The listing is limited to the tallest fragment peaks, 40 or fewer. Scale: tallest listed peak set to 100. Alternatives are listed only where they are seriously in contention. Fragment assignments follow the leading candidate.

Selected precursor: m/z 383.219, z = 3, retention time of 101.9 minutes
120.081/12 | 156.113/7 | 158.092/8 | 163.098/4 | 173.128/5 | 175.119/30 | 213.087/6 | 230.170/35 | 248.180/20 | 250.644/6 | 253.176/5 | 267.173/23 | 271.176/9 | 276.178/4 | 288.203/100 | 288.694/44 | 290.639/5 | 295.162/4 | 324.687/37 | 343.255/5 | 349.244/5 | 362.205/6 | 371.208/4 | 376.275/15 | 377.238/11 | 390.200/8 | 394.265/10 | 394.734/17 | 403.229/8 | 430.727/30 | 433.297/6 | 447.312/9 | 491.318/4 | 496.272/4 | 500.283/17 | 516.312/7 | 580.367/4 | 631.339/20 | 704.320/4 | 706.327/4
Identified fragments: y2 288.203, b3^2+ 324.687, cleaved tag 230.170, y1 175.119, b5^2+ 430.727, b2^2+ 267.173, b3-NH3 631.339, y4 500.283, immonium F 120.081, b1 377.238, y2-NH3 271.176, y1-NH3 158.092, y3 403.229, b2-NH3 516.312, internal DP 213.087, y4^2+ 250.644, a1 349.244
Sequence: [+229.1629]-FRDPDLR (almost certain)
Elemental formula: C48[13C]4H83N14[15N]O14
Theoretical neutral mass: 1146.6348 Da
Share of listed intensity explained: 65%
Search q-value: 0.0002
Precursor neutral mass: 1146.635 Da
Residues whose order the peaks leave open: none

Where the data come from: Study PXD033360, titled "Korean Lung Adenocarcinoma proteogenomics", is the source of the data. Taxon: Homo sapiens. The sample: material: lung tissue; clinical group: never-smoker lung adenocarcinoma without EGFR or ALK alteration; extract: tryptic peptides, high-pH reversed-phase fraction, global proteome; fraction: 13. Proteolysis: trypsin. The mass spectrometer used was Q Exactive, with HCD as the fragmentation method.